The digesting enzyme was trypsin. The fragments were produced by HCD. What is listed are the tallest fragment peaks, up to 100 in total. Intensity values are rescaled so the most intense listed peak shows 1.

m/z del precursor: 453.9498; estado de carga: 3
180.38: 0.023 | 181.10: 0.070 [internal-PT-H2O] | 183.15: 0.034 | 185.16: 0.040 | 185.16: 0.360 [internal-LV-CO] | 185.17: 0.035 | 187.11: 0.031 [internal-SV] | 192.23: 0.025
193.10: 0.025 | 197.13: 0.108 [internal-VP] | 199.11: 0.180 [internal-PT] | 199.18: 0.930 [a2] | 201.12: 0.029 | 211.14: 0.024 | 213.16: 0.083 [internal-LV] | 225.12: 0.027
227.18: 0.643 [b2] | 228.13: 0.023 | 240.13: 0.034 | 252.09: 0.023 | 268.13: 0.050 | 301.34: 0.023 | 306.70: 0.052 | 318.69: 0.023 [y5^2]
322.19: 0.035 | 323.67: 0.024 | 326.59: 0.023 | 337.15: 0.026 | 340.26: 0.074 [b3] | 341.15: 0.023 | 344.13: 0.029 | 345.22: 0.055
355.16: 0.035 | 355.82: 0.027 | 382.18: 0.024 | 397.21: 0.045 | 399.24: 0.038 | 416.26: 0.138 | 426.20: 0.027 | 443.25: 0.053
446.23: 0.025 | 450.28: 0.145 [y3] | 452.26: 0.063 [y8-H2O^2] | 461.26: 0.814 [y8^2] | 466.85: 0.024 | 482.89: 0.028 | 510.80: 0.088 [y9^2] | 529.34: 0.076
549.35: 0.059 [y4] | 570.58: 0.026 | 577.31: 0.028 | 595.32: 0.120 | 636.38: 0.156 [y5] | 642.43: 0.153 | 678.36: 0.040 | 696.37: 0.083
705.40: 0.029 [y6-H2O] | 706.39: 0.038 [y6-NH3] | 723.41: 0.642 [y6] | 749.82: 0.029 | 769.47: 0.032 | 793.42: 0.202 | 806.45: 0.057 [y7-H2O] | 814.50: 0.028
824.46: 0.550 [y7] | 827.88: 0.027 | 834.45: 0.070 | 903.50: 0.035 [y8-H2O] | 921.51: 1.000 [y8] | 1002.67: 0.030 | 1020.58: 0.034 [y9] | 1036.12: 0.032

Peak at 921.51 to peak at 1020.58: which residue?
Here the gap is 99.07, a match for valine (V) with its residue mass of 99.07.

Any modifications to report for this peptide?
No modification to report.

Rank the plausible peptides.
  ILLVPTSSVFRK, almost certain

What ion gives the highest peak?
The peak at m/z 921.51 comes from y8, that is, the last 8 residues (PTSSVFRK), charge 1+.

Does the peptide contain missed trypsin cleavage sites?
1 found, after R11.